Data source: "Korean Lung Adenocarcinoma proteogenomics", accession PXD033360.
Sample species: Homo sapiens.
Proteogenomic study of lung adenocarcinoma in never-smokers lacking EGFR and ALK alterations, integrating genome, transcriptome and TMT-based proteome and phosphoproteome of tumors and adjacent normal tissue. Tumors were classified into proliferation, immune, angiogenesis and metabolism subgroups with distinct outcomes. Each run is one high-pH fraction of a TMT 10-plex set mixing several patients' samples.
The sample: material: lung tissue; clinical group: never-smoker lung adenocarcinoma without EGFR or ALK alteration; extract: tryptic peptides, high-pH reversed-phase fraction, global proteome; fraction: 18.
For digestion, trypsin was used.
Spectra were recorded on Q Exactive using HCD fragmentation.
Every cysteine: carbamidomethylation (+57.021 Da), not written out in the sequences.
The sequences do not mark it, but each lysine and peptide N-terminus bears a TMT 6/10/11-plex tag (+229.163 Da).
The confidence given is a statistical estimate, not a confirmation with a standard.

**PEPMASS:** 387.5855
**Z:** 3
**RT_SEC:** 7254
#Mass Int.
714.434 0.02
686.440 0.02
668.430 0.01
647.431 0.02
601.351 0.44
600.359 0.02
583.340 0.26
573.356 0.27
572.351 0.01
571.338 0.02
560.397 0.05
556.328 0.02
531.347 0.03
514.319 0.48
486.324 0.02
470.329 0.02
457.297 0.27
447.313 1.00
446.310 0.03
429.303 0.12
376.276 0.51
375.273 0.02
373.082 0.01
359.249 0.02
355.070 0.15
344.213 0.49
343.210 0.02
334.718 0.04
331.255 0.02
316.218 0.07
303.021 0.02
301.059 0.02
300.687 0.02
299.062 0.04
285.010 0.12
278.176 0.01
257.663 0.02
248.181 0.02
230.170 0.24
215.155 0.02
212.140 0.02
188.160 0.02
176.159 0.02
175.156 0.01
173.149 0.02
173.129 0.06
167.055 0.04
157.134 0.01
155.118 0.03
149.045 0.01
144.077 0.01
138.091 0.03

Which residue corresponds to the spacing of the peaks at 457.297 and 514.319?
The interval measures 57.022 and matches glycine (G), residue mass 57.021.

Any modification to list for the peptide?
No reportable modification.

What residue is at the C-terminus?
Residue: lysine (K).

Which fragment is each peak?
intact tag 230.170
a1 316.218
b1 344.213
y1-NH3 359.249
y1 376.276
a2 429.303
y2 447.313
b2 457.297
a3 486.324
b3 514.319
y3 560.397
a4 573.356
b4-H2O 583.340
b4 601.351
y4 647.431
y5-H2O 686.440
b5 714.434

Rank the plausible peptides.
NLGSIAK
P(correct): 99%

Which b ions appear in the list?
b1, b2, b3, b4 and b5.

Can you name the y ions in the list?
y1, y2, y3 and y4.

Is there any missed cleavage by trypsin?
There are none.